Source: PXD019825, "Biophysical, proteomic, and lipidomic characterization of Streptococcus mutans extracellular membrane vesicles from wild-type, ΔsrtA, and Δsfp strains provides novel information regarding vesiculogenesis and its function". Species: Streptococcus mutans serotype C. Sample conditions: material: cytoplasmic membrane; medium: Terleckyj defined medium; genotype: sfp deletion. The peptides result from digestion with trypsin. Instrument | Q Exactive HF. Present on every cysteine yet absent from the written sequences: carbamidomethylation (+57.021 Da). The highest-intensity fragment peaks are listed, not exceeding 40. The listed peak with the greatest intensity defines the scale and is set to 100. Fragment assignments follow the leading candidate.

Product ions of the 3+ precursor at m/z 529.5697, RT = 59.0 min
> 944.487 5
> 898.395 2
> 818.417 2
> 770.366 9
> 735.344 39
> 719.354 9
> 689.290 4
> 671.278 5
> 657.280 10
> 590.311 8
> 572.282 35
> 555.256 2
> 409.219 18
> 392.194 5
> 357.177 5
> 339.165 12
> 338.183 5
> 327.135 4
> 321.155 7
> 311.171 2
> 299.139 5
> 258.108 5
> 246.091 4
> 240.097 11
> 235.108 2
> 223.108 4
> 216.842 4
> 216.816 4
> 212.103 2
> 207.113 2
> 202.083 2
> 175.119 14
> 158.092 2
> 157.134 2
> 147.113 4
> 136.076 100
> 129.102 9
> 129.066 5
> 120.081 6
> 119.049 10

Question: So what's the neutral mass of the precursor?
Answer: 1585.687 Da, i.e. (m/z − 1.00728) × 3.

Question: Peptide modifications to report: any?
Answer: The answer is no.

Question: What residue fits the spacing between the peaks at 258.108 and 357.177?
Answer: Subtraction gives 99.069, which matches the residue mass of valine (V) (99.068).

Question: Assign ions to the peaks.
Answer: y1 175.119; y2 338.183; y3 409.219; y4 572.282; y5 735.344; b2 258.108; b3 357.177; b6 689.290; y1-17 158.092; y2-17 321.155; y3-17 392.194; y4-17 555.256; b2-18 240.097; b3-18 339.165; b6-18 671.278; internal NS 202.083; internal YA-28 207.113; internal YA 235.108; internal MN 246.091; internal YY-28 299.139; internal YY 327.135; Y immonium 136.076

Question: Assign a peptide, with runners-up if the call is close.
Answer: EQVMNSYYYAYR
Assignment confidence: 99%

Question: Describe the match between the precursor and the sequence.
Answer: The mass error is +0.1 ppm, as the calculated m/z is 529.5697.

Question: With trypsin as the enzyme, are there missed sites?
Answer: No missed sites.

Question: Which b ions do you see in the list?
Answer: b2, b3 and b6.

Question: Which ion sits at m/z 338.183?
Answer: The peak at m/z 338.183 is assigned to y2, which represents the last 2 residues (YR), charge 1+.